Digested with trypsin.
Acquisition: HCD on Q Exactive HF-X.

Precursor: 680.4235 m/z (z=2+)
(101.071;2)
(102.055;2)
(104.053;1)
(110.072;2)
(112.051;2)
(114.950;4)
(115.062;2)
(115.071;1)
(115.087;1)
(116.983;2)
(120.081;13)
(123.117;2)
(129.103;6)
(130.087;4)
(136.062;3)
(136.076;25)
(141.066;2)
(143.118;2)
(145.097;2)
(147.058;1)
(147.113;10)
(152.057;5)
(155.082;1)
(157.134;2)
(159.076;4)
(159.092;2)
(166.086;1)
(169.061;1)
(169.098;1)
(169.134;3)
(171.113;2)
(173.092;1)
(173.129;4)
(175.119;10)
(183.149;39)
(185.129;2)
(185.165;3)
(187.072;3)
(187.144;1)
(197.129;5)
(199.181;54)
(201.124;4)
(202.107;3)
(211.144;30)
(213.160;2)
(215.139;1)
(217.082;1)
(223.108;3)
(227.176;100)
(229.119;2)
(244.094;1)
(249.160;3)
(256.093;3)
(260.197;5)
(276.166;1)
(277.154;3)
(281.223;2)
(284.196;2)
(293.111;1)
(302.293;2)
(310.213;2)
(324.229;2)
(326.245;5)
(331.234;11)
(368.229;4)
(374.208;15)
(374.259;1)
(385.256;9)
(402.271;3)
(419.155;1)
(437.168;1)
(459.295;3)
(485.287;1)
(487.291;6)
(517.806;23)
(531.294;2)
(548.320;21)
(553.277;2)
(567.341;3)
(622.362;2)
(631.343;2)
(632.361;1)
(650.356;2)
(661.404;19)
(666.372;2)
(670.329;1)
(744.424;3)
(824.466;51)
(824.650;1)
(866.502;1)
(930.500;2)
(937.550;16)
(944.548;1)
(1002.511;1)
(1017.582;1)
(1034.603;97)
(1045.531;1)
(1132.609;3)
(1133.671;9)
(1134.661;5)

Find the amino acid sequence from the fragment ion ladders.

Neutral precursor mass: 1358.832 Da, from m/z 680.4235 at charge 2+.

y-ion ladder, read starting at the C-terminus, from H2O plus a proton (19.018):
y1 175.119: +156.101 = R
y3 385.256: +210.137 = perhaps L/I + P (order unknown)
y4 548.320: +163.064 = Y
y5 661.404: +113.084 = L/I
y6 824.466: +163.062 = Y
y7 937.550: +113.084 = L/I
y8 1034.603: +97.053 = P
y9 1133.671: +99.068 = V
Going from the last y ion to the whole peptide (MH+): 226.17 = a gap consistent with L/I + L/I

b-ion ladder, read starting at the N-terminus, from a single proton (1.007):
b2 227.176: +226.169 = a gap consistent with L/I + L/I
b3 326.245: +99.069 = V

Result: {226.169}VPLYLY{210.137}R, incomplete where a mass is shown. I and L are not distinguished.

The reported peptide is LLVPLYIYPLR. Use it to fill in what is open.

LL weighs 226.168, for the gap of 226.169.
PL weighs 210.137, for the gap of 210.137.
Whole peptide: calculated 1358.833 Da, measured 1358.832.

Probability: 99%
Fragment assignments:
175.119: y1
385.256: y3
548.320: y4
661.404: y5
824.466: y6
937.550: y7
1034.603: y8
517.806: y8^2
1133.671: y9
567.341: y9^2
227.176: b2
326.245: b3
368.229: y3-NH3
531.294: y4-NH3
1017.582: y8-NH3
199.181: a2
169.134: int(VP-CO)
183.149: int(PL-CO)
185.165: int(LV-CO)
197.129: int(VP)
211.144: int(PL)
213.160: int(LV)
249.160: int(LY-CO)
277.154: int(LY)
310.213: int(LVP)
374.208: int(PLY)
487.291: int(PLYI)
650.356: int(PLYIY)
136.076: immonium Y